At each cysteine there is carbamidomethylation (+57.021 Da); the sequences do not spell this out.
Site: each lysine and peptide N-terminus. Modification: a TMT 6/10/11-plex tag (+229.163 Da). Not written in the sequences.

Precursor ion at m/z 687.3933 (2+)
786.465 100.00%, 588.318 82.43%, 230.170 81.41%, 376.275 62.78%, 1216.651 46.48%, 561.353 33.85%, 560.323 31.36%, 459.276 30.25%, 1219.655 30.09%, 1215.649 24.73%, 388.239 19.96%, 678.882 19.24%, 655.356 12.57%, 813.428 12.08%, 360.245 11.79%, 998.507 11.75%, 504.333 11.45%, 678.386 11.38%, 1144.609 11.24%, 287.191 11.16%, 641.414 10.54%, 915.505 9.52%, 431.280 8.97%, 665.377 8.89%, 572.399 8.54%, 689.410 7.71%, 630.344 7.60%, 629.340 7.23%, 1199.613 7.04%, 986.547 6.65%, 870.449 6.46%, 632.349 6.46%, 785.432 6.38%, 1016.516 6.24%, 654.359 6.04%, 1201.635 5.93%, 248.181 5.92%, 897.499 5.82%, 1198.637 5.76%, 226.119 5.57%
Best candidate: GTAEPQGQK
Est. probability: 99%
Close rivals: none found
Modifications: only the fixed ones
Molecular formula: C53[13C]8H102N14[15N]2O19
Theoretical neutral mass: 1372.7716 Da
Error: +0.3 ppm
Intensity explained: 74%
Measured neutral mass: 1372.772 Da
Stretches of unproven order: none
Fragment annotation: 226.119: int PQ; 230.170: intact tag; 287.191: b1; 360.245: a2; 376.275: y1; 388.239: b2; 431.280: a3; 459.276: b3; 504.333: y2; 560.323: a4; 561.353: y3; 588.318: b4; 678.386: precursor-H2O 2+; 678.882: precursor-NH3 2+; 689.410: y4; 785.432: a6; 786.465: y5; 813.428: b6; 870.449: b7; 897.499: y6-H2O; 915.505: y6; 986.547: y7; 998.507: b8

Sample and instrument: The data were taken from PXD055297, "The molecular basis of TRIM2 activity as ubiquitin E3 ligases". Species listed for the study: Homo sapiens and Mus musculus. Sample conditions: method: TMT isobaric labelling, high pH reversed-phase fractionation, nanoLC-MS/MS DDA; fraction: fraction 7. The protease used was trypsin. Fragmentation: HCD.